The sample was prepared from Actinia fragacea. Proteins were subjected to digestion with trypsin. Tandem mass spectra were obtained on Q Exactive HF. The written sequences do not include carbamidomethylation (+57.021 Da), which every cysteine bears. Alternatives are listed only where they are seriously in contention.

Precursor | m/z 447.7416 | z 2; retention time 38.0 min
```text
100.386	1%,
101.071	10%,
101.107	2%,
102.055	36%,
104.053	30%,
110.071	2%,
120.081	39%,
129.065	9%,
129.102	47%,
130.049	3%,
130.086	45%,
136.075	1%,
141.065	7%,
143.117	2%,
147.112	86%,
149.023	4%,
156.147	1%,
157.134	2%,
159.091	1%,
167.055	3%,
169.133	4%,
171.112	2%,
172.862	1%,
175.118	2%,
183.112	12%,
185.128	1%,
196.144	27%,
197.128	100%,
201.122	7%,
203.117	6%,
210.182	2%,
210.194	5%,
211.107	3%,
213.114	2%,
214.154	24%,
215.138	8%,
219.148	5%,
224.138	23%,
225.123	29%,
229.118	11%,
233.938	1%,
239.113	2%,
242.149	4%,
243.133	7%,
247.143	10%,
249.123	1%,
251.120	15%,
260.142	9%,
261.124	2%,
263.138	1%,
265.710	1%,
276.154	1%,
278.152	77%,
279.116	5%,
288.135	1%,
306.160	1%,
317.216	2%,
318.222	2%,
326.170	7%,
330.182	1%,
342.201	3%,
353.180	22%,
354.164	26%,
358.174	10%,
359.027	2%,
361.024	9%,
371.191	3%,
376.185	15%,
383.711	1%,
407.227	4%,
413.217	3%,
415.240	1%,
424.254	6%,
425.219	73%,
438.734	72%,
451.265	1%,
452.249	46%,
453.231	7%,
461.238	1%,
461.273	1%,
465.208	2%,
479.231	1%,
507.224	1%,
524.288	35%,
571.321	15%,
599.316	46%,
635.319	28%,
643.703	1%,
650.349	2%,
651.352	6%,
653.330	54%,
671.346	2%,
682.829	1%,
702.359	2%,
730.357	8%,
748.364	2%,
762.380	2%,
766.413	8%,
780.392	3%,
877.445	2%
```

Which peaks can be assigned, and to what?
101.071 a(1)
101.107 K immonium
102.055 E immonium
104.053 M immonium
120.081 F immonium
129.102 y(1)-H2O
130.086 y(1)-NH3
147.112 y(1)
201.122 int. EV-CO
211.107 int. EV-H2O
214.154 a(2)
215.138 int. LE-CO
219.148 int. VF-CO
224.138 b(2)-H2O
225.123 b(2)-NH3
229.118 int. EV
242.149 b(2)
243.133 int. LE
247.143 int. VF
251.120 int. FM-CO
260.142 y(2)-H2O
261.124 y(2)-NH3
278.152 y(2)
279.116 int. FM
342.201 int. LEV
353.180 b(3)-H2O
354.164 b(3)-NH3
358.174 int. EVF-H2O
371.191 b(3)
376.185 int. EVF
383.711 y(6)^2
425.219 y(3)
438.734 p-H2O^2
452.249 b(4)-H2O
453.231 b(4)-NH3
507.224 int. EVFM
524.288 y(4)
599.316 b(5)-H2O
635.319 y(5)-H2O
653.330 y(5)
730.357 b(6)-H2O
748.364 b(6)
766.413 y(6)

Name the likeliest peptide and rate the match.
QLEVFMK (prob. 0.99)

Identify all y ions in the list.
y1, y2, y3, y4, y5 and y6.

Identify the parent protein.
Betaine--homocysteine S-methyltransferase 1-like (LOC116294619, A0A6P8HSE7, Actinia tenebrosa), residues 138 to 144.

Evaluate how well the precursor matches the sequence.
The m/z should be 447.7413 in theory, so the error is +0.6 ppm.

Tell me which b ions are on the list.
b2, b3 and b6.